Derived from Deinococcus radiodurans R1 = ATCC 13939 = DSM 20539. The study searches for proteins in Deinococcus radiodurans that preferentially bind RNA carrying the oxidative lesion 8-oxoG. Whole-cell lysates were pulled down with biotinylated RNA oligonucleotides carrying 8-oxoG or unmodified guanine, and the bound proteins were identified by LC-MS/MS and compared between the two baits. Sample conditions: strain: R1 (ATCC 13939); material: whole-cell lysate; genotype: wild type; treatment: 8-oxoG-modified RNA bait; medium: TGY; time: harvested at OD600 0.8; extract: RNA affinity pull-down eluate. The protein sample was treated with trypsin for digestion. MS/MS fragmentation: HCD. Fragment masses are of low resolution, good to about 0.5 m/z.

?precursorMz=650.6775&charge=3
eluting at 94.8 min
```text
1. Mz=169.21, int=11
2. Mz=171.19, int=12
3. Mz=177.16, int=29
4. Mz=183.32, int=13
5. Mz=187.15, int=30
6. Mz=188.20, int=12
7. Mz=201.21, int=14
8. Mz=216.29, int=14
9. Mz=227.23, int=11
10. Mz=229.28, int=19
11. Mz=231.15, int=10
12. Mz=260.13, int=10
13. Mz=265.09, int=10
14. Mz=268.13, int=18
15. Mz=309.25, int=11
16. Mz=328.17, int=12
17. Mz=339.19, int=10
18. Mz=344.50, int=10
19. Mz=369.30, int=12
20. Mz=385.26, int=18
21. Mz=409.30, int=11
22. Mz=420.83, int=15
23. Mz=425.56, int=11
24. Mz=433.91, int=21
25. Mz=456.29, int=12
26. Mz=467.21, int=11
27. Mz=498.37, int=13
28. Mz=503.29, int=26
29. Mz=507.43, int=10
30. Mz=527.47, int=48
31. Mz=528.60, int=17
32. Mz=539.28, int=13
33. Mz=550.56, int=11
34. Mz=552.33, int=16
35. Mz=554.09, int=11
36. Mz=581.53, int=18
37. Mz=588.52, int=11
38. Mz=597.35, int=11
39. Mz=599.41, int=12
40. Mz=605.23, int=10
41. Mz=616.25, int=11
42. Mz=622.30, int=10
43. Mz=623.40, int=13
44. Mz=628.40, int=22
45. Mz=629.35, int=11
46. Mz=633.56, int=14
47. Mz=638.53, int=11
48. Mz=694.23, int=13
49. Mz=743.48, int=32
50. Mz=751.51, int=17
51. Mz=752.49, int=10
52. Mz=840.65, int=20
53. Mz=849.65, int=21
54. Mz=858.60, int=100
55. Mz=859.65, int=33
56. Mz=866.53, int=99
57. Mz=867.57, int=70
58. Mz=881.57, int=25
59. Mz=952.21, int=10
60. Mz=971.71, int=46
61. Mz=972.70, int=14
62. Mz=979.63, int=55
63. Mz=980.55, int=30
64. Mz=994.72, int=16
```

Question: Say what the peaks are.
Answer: 527.47 is y5, 628.40 is y6 +T, 743.48 is y7 +D, 858.60 is y8 +D, 971.71 is y9 +L, 552.33 is b5, 623.40 is b6 +A, 751.51 is b7 +Q, 866.53 is b8 +D, 433.91 is b8++, 979.63 is b9 +L, 187.15 is a2, 528.60 is y5 iso1, 629.35 is y6 iso1, 752.49 is b7 iso1, 859.65 is y8 iso1, 867.57 is b8 iso1, 972.70 is y9 iso1, 980.55 is b9 iso1

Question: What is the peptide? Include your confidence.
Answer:
1. TLAHEAQDLLDDTPAVLK, confident

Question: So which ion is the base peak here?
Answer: The ion y8 gives the peak at m/z 858.60; it corresponds to the last 8 residues (DDTPAVLK), charge 1+.

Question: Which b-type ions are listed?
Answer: b5, b6, b7, b8 and b9.

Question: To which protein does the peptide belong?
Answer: CHAD domain-containing protein (DR_2614, Q9RR82), residues 138 to 155.

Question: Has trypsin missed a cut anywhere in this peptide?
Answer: None.